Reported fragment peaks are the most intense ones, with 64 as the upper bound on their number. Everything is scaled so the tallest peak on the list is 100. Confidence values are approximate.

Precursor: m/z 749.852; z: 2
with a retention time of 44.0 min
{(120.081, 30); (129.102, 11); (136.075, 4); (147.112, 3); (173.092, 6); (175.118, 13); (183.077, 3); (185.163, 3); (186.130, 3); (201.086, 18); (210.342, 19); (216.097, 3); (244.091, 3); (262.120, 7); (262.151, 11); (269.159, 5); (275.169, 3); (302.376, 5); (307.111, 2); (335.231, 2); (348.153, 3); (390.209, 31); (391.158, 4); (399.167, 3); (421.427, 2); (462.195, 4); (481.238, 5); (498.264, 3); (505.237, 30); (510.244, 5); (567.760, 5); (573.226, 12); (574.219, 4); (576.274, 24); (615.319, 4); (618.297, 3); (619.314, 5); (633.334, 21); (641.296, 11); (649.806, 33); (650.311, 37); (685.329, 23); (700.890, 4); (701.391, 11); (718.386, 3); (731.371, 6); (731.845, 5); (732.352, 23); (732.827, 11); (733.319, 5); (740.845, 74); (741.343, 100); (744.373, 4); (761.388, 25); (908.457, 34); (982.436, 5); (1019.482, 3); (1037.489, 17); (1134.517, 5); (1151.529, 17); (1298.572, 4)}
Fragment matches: {"741.343": "p-NH3^2", "740.845": "p-H2O^2", "650.311": "y10^2 M+1", "908.457": "y7", "649.806": "y10^2", "390.209": "y3", "120.081": "Imm-F", "505.237": "y4", "761.388": "y6", "576.274": "y9^2", "685.329": "y11^2", "633.334": "y5", "201.086": "b2", "1037.489": "y8", "1151.529": "y9", "175.118": "y1", "573.226": "b5-H2O", "262.151": "y2", "641.296": "y10-NH3^2", "262.120": "FN internal", "173.092": "a2", "1134.517": "y9-NH3", "510.244": "y8-H2O^2", "567.760": "y9-NH3^2", "574.219": "b5-NH3", "391.158": "FNE internal", "615.319": "y5-H2O", "744.373": "y6-NH3", "462.195": "b4", "1019.482": "y8-H2O", "348.153": "b3", "183.077": "b2-H2O", "216.097": "QS internal", "244.091": "NE internal"}
Sequence: EAFNEFQKDQSR (99%)
Modified residues: none
Molecular formula: C64H95N19O23
Matched intensity: 80%
Protein's organism: Homo sapiens
Residues the ladder does not order: none

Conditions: Sample: Homo sapiens. Protease used: trypsin. Fragmentation mode: HCD.